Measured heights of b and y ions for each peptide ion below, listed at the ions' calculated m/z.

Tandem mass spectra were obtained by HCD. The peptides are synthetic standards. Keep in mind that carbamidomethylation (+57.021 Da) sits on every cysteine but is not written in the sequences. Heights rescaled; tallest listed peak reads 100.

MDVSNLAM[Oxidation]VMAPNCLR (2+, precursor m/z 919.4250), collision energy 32
175.119[18](y(1)) 247.075[34](b(2)) 288.203[4](y(2)) 346.143[11](b(3)) 448.234[5](y(3)) 547.218[6](b(5)) 562.277[5](y(4)) 659.329[100](y(5)) 730.366[73](y(6)) 861.407[89](y(7))
878.375[6](b(8)) 960.475[57](y(8)) 977.443[6](b(9)) 1107.511[31](y(9)) 1108.484[12](b(10)) 1178.548[43](y(10)) 1291.632[13](y(11)) 1405.675[11](y(12))

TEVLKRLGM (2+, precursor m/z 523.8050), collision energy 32
150.058[2](y(1)) 207.080[2](y(2)) 231.098[98](b(2)) 302.684[2](y(5)(2+)) 320.164[2](y(3)) 330.166[28](b(3)) 359.226[11](y(6)(2+)) 364.227[4](b(6)(2+)) 408.760[58](y(7)(2+)) 420.769[3](b(7)(2+))
443.250[2](b(4)) 449.279[4](b(8)(2+)) 473.281[18](y(8)(2+)) 476.265[25](y(4)) 604.360[65](y(5)) 717.444[100](y(6)) 727.446[3](b(6)) 816.512[85](y(7)) 945.555[6](y(8))

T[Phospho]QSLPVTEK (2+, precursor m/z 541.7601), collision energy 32
147.113[14](y(1)) 276.155[8](y(2)) 287.166[7](y(5)(2+)) 377.203[22](y(3)) 476.271[5](y(4)) 573.324[100](y(5)) 686.408[23](y(6)) 773.440[26](y(7)) 901.499[2](y(8))

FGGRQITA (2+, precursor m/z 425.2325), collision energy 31
191.103[39](y(2)) 205.097[12](b(2)) 273.643[14](b(5)(2+)) 380.709[6](b(7)(2+)) 418.220[12](b(4)) 546.278[51](b(5)) 645.368[25](y(6)) 659.362[38](b(6)) 702.389[100](y(7))

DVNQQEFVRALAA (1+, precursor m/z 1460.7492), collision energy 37
215.103[42](b(2)) 329.146[65](b(3)) 457.204[64](b(4)) 501.314[29](y(5)) 585.263[42](b(5)) 714.305[66](b(6)) 747.451[59](y(7)) 861.374[23](b(7)) 1004.552[15](y(9)) 1116.543[37](b(9))
1345.722[100](y(12))

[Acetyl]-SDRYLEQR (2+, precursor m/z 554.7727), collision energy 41
175.119[63](y(1)) 245.077[2](b(2)) 303.178[100](y(2)) 401.178[42](b(3)) 432.220[26](y(3)) 432.738[41](y(6)(2+)) 490.251[2](y(7)(2+)) 545.304[38](y(4)) 564.241[26](b(4)) 677.325[29](b(5))
708.367[50](y(5)) 806.368[47](b(6)) 934.427[6](b(7))

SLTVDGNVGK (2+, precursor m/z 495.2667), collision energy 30
147.113[7](y(1)) 201.123[18](b(2)) 204.134[16](y(2)) 302.171[16](b(3)) 303.203[9](y(3)) 344.685[2](y(7)(2+)) 401.239[4](b(4)) 417.246[3](y(4)) 474.267[35](y(5)) 589.294[100](y(6))
688.362[95](y(7)) 789.410[14](y(8))

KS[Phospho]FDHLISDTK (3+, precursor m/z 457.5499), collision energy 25
147.113[14](y(1)) 248.160[100](y(2)) 338.697[3](y(6)(2+)) 348.131[20](b(5)(2+)) 363.187[2](y(3)) 404.673[22](b(6)(2+)) 407.227[3](y(7)(2+)) 450.219[16](y(4)) 461.215[10](b(7)(2+)) 538.275[3](y(9)(2+))
558.196[3](b(4)) 562.245[78](b(9)(2+)) 563.304[34](y(5)) 612.768[2](b(10)(2+)) 621.774[7](y(10)(2+)) 676.388[11](y(6)) 695.255[9](b(5)) 808.339[4](b(6))

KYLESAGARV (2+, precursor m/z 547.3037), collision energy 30
274.187[2](y(2)) 292.166[18](b(2)) 345.224[2](y(3)) 402.246[9](y(4)) 405.250[12](b(3)) 473.283[10](y(5)) 483.256[1](y(9)(2+)) 488.764[6](b(9)(2+)) 534.292[5](b(4)) 560.315[42](y(6))
621.324[3](b(5)) 689.358[53](y(7)) 692.361[2](b(6)) 802.442[100](y(8)) 820.420[1](b(8)) 965.505[84](y(9))

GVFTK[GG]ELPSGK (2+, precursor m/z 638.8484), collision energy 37
147.113[12](y(1)) 157.097[14](b(2)) 204.134[20](y(2)) 291.166[20](y(3)) 304.166[4](b(3)) 388.219[100](y(4)) 405.213[4](b(4)) 487.269[9](y(8)(2+)) 501.303[26](y(5)) 630.346[21](y(6))
872.484[17](y(7)) 973.531[17](y(8)) 1120.600[9](y(9))

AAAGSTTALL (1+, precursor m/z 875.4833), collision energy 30
143.081[19](b(2)) 214.119[30](b(3)) 245.186[46](y(2)) 271.140[81](b(4)) 358.172[57](b(5)) 417.271[14](y(4)) 459.220[27](b(6)) 560.267[100](b(7)) 631.305[95](b(8)) 744.389[30](b(9))

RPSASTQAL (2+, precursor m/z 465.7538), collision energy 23
132.102[31](y(1)) 203.139[51](y(2)) 254.161[2](b(2)) 300.659[2](b(6)(2+)) 331.198[3](y(3)) 364.688[52](b(7)(2+)) 400.206[78](b(8)(2+)) 412.230[5](b(4)) 499.262[7](b(5)) 600.310[16](b(6))
728.369[100](b(7)) 799.406[59](b(8))

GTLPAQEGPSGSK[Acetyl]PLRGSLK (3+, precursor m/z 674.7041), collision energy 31
147.113[4](y(1)) 159.076[3](b(2)) 260.197[2](y(2)) 272.160[1](b(3)) 385.748[2](y(7)(2+)) 404.250[2](y(4)) 514.317[1](y(9)(2+)) 542.827[3](y(10)(2+)) 560.352[2](y(5)) 586.343[2](y(11)(2+))
634.870[15](y(12)(2+)) 663.380[38](y(13)(2+)) 727.902[25](y(14)(2+)) 770.488[18](y(7)) 791.931[24](y(15)(2+)) 809.931[2](b(16)(2+)) 827.450[30](y(16)(2+)) 875.976[100](y(17)(2+)) 932.518[4](y(18)(2+)) 940.594[3](y(8))
1027.626[2](y(9)) 1084.647[3](y(10)) 1171.679[2](y(11)) 1268.732[5](y(12)) 1325.754[6](y(13)) 1454.796[4](y(14))

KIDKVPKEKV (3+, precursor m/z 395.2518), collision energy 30
118.086[14](y(1)) 246.181[16](y(2)) 300.689[63](y(5)(2+)) 357.213[24](b(3)) 375.224[16](y(3)) 414.271[12](y(7)(2+)) 469.787[6](b(8)(2+)) 471.785[17](y(8)(2+)) 485.308[26](b(4)) 503.319[24](y(4))
528.327[29](y(9)(2+)) 533.835[7](b(9)(2+)) 584.377[10](b(5)) 600.372[100](y(5)) 699.440[7](y(6)) 938.567[4](b(8)) 942.562[5](y(8))